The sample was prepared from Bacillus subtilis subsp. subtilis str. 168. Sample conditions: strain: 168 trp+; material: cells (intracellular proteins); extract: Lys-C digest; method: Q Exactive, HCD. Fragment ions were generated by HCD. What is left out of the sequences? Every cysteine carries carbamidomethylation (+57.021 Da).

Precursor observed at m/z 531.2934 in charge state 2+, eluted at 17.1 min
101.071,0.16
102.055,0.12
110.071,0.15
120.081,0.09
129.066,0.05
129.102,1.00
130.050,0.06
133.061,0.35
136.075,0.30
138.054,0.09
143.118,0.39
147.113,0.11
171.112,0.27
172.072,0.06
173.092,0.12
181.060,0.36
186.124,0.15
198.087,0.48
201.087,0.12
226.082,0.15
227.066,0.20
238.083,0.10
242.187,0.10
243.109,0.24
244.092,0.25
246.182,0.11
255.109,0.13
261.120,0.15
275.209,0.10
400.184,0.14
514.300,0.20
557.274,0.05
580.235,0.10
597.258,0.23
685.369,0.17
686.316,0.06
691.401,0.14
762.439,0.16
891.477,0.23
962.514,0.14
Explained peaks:
129.10 → y1-H2O
143.12 → a2
171.11 → b2
891.48 → y8
762.44 → y7
691.40 → y6
962.51 → y9
102.06 → immonium E
147.11 → y1
275.21 → y2
Interpretation: VAEASELSKK (confidence 99%)
Calculated monoisotopic mass: 1060.5764 Da
Precursor mass error: -3.9 ppm
Explained intensity: 35%
Bonds covered: 6 of 9
From protein: DNA-binding protein HU 1 (hbs, P08821)
Location: 10-19
Protein's organism: Bacillus subtilis
Peptide ends: one end was not made by the enzyme
Residues whose order the peaks leave open: S5-S8